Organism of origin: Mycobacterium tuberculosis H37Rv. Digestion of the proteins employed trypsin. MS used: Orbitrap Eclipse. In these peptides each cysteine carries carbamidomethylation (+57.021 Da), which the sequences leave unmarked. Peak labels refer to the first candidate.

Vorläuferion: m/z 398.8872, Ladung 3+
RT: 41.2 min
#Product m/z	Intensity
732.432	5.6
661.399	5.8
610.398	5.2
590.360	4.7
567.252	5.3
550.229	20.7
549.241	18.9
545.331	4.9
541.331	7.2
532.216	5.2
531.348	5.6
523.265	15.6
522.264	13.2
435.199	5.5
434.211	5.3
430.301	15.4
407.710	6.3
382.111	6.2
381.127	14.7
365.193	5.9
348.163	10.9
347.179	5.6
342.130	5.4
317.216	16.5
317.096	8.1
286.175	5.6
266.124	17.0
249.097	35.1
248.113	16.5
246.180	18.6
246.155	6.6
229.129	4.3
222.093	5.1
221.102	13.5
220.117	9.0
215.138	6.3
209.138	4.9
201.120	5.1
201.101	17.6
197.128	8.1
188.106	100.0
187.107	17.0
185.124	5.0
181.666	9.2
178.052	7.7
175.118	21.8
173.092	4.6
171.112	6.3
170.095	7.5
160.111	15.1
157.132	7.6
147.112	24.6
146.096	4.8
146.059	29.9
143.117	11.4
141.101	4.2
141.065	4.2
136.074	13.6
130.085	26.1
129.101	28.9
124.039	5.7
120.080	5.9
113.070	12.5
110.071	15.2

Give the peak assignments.
147.112 [y1] | 246.180 [y2] | 317.216 [y3] | 430.301 [y4] | 531.348 [y5] | 266.124 [b2] | 365.193 [b3] | 567.252 [b5] | 129.101 [y1-H2O] | 130.085 [y1-NH3] | 248.113 [b2-H2O] | 249.097 [b2-NH3] | 347.179 [b3-H2O] | 348.163 [b3-NH3] | 434.211 [b4-H2O] | 435.199 [b4-NH3] | 549.241 [b5-H2O] | 550.229 [b5-NH3] | 286.175 [internal TIA] | 110.071 [imm(H)]

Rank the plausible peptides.
1) QHVSDPTIAVK - 0.99

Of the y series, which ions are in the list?
y1, y2, y3, y4 and y5.